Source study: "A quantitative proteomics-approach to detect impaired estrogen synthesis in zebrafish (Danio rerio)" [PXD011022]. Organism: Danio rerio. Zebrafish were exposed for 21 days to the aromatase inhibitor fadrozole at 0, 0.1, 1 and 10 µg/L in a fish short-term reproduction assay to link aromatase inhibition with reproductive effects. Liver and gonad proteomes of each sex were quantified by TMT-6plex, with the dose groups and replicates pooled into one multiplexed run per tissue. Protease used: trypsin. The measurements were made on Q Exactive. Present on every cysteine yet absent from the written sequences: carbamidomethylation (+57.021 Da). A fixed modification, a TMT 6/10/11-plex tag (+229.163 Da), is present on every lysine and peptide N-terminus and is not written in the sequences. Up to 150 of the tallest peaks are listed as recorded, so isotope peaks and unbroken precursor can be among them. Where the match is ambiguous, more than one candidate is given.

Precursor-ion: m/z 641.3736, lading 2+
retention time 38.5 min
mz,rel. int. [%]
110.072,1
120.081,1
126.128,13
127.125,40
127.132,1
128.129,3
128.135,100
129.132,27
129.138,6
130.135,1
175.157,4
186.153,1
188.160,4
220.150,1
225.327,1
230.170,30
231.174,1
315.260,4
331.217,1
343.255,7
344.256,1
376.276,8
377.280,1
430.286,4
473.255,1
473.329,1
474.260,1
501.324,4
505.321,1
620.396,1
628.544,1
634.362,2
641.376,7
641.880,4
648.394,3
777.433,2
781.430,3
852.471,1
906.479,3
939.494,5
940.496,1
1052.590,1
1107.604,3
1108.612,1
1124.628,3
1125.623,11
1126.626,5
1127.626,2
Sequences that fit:
1) LSAFEEK	0.99
PTMs: only the fixed ones | Elemental formula: C53[13C]8H98N10[15N]2O17 | Calculated monoisotopic mass: 1280.7382 Da | Mass error: -4.3 ppm | Matched intensity: 87% | Protein match: Malate dehydrogenase (mdh2, Q7T334) | Residues: 307-313 | Taxon: Danio rerio | Precursor neutral mass: 1280.733 Da | Residues the ladder does not order: none
Fragment matches: 120.081 is imm(F), 126.128 is reporter ion, 127.125 is reporter ion, 127.132 is reporter ion, 128.129 is reporter ion, 128.135 is reporter ion, 129.132 is reporter ion, 129.138 is reporter ion, 130.135 is reporter ion, 230.170 is tag ion, 231.174 is tag ion isotope, 315.260 is a1, 343.255 is b1, 344.256 is b1 isotope, 376.276 is y1, 377.280 is y1 isotope, 430.286 is b2, 473.329 is a3, 501.324 is b3, 505.321 is y2, 620.396 is a4, 634.362 is y3, 641.376 is precursor²⁺, 641.880 is precursor²⁺ isotope, 648.394 is b4, 777.433 is b5, 781.430 is y4, 852.471 is y5, 906.479 is b6, 939.494 is y6, 940.496 is y6 isotope